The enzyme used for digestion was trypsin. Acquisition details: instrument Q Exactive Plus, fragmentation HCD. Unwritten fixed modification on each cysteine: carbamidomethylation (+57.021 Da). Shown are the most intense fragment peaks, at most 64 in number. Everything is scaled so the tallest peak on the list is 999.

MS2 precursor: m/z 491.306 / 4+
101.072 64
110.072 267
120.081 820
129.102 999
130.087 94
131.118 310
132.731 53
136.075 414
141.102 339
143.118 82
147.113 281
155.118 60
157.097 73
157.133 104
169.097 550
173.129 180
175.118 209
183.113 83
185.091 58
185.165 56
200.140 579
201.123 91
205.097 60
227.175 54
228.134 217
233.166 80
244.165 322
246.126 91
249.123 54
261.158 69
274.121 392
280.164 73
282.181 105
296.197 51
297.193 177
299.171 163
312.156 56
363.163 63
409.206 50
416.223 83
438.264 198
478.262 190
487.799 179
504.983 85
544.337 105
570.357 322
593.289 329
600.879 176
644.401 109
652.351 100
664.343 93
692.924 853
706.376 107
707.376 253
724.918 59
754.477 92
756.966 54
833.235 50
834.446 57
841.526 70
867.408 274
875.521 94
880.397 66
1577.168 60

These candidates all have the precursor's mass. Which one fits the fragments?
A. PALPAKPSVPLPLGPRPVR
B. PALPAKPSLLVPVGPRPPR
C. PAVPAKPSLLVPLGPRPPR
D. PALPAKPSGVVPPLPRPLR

B; PALPAKPSLLVPVGPRPPR. Matches (b and y ions) = 8 for A, 12 for B, 3 for C and 8 for D.

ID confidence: 0.99
Fragment assignments: a2+ 141.102, b2+ 169.097, y1+ 175.118, b3+ 282.181, internal VPV 296.197, internal PAK 297.193, b9++ 438.264, y9++ 487.799, y14+++ 504.983, b11++ 544.337, y11++ 600.879, y12++ 644.401, y13++ 692.924, y14++ 756.966, b9+ 875.521